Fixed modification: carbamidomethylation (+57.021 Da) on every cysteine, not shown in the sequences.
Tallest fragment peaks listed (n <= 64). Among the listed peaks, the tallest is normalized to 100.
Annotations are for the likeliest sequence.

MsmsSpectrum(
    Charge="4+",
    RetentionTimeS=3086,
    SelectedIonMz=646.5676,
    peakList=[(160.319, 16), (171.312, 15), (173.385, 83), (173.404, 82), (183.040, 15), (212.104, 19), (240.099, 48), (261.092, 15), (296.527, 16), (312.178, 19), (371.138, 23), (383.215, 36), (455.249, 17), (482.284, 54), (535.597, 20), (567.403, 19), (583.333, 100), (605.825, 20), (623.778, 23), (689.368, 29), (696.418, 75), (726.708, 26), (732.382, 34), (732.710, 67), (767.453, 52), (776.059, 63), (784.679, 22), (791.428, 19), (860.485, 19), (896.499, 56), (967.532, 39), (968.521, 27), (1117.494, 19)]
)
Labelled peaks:
m/z 312.18: y2
m/z 383.22: y3
m/z 482.28: y4
m/z 583.33: y5
m/z 696.42: y6
m/z 767.45: y7
m/z 896.50: y8
m/z 967.53: y9
m/z 791.43: y15(2+)
m/z 689.37: y19(3+)
m/z 732.38: y20(3+)
m/z 776.06: y21(3+)
m/z 240.10: b2-18
m/z 371.14: b3-18
m/z 261.09: internal-ME
m/z 732.71: y20(3+) 13C
Candidate sequences: {"EQMEEAFHSLATELAQ(deam)ALTVAHR": 0.99}
Error: -0.9 ppm | Bond coverage: 12 of 22 | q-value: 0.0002 | Taxon: Ferrimicrobium acidiphilum | Precursor neutral mass: 2582.241 Da | Order not shown by the fragments: E1-Q2, E5-H8, S9-L14, H22-R23

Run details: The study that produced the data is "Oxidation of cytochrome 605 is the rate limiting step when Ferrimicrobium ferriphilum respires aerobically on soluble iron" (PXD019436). Sample source (organism): Ferrimicrobium acidiphilum DSM 19497. Experimental condition: run type: fraction series; strain: DSM 19497; material: cells; fraction: basic reverse phase fraction 03. The proteins had been digested by trypsin. How were the spectra acquired? On Orbitrap Fusion, using HCD.